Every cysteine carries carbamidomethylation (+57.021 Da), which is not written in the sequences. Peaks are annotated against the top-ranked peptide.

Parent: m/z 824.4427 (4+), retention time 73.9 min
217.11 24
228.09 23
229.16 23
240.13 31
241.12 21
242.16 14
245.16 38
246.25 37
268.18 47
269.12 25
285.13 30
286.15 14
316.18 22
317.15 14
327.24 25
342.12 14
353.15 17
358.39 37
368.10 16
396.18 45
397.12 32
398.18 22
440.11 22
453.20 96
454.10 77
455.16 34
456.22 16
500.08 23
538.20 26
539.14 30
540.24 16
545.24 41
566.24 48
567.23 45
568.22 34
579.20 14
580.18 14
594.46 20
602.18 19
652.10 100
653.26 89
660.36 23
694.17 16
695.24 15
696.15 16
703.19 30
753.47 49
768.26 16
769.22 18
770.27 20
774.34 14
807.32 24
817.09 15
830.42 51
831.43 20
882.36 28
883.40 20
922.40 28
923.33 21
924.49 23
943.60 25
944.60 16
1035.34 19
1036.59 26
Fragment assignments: 545.24 y5 | 660.36 y6 | 830.42 y8 | 943.60 y9 | 594.46 y11^2+ | 245.16 b2 | 358.39 b3 | 217.11 a2 | 831.43 y8 isotope | 944.60 y9 isotope
What it could be:
- LMLIQAFLSKPDMYVIDEPFIGLDPISTK 90%
Precursor mass error: +2.6 ppm
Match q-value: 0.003
Protein: Uncharacterized ABC transporter ATP-binding protein YthP (ythP, O34977)
Position in protein: 134-162
Species: Bacillus subtilis
Precursor neutral mass: 3293.742 Da
Stretches of unproven order: L1-M2, I4-E18, P19-F20, G22-L23, P25-K29

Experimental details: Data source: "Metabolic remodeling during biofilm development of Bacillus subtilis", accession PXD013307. Species sampled: Bacillus subtilis subsp. subtilis NCIB 3610 = ATCC 6051 = DSM 10. Sample conditions: strain: NCIB 3610; material: pellicle biofilm cells; time: 28 h. Enzymatic digestion was performed using trypsin. Fragmentation method: HCD. Low-resolution MS/MS; allow 0.5 m/z on fragment masses.